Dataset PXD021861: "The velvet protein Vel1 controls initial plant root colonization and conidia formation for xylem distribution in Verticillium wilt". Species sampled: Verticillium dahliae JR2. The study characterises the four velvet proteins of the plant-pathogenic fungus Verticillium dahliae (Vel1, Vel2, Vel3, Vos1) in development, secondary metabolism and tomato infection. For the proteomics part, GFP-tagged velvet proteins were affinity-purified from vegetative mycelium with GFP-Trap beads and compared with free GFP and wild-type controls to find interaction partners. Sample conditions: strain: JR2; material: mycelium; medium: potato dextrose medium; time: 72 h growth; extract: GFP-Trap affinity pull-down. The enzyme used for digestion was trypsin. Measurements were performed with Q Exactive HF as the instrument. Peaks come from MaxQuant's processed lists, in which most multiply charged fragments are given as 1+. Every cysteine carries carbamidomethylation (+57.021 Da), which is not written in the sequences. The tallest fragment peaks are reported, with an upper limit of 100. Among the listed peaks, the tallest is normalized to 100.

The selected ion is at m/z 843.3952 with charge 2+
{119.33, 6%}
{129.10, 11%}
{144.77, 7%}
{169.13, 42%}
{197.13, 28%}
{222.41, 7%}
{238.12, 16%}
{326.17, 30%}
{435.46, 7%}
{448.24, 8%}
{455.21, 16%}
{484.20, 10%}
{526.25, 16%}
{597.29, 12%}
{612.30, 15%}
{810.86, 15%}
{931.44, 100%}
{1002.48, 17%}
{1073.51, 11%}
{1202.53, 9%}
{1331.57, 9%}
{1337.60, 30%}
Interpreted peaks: 448.24 = y4, 931.44 = y9, 1002.48 = y10 +A, 1073.51 = y11 +A, 1202.53 = y12 +E, 1331.57 = y13 +E, 238.12 = b3-H2O, 169.13 = int. PV-CO, 197.13 = int. PV, 326.17 = int. PVE, 455.21 = int. PVEE, 484.20 = int. PAEDA, 526.25 = int. PVEEA, 597.29 = int. PVEEAA, 612.30 = int. PAEDAK
Peptide: ASPVEEAAPAEDAKTEA (confidence 90%)
Elemental formula: C70H112N18O30
Intensity explained: 80%
Bond coverage: 6 of 16
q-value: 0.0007
Order not shown by the fragments: A1-V4, P9-A13, K14-A17